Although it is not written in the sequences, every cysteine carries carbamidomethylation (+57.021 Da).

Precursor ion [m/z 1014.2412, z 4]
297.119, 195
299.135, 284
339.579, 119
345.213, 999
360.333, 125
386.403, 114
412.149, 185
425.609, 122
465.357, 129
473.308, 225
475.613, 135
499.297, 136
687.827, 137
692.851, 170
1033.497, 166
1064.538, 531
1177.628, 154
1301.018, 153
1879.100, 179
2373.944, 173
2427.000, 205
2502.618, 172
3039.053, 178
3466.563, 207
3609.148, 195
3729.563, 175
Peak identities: 345.213 (y3); 1064.538 (y9); 299.135 (int(PNS)); 473.308 (y4); 1033.497 (b10); 1177.628 (y10)
Peptide matches:
1) ILTDSNGGQFLAVAEQGEDSDGNPNSLFITFDNNKPTK, 0.60
Measured neutral mass: 4052.936 Da

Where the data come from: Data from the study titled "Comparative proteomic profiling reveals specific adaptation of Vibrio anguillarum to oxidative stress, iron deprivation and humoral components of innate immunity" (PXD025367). Sample origin: Vibrio anguillarum. Peptides were produced with trypsin as the protease. Tandem mass spectra were obtained on Q Exactive by means of HCD fragmentation.